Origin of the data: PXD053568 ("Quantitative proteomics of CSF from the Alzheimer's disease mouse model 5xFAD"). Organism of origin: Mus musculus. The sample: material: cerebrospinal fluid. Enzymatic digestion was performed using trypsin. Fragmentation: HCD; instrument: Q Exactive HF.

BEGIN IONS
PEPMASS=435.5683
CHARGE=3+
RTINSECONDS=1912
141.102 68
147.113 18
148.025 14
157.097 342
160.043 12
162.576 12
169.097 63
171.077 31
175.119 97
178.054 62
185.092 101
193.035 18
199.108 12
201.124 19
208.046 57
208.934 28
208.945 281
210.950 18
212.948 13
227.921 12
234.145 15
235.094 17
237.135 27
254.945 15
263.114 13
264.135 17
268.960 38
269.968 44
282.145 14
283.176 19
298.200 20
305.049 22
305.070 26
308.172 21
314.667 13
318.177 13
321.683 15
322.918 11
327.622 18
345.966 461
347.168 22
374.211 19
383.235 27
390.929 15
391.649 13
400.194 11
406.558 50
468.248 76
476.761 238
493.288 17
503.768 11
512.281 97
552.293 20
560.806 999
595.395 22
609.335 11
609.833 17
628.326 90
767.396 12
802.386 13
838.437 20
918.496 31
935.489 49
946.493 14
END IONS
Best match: SPPAPARPPC[Carbamidomethyl]VR [99%]
Modifications: carbamidomethylation on C10 | Formula: C56H93N19O15S | Calculated mass: 1303.6819 Da | Taxon: Mus musculus | Residues whose order the peaks leave open: P5-R7, P8-V11
Ions assigned:
y1 175.119
y5 628.326
y5++ 314.667
y8++ 476.761
y9++ 512.281
y10++ 560.806
y11++ 609.335
y11+++ 406.558
b2 185.092
b3 282.145
y6-NH3 767.396
y7-NH3 838.437
y8-NH3 935.489
y8-NH3++ 468.248
y9-NH3++ 503.768
y10-NH3++ 552.293
b3-H2O 264.135
a2 157.097
internal PA-CO 141.102
internal PA 169.097
internal PAPAR 493.288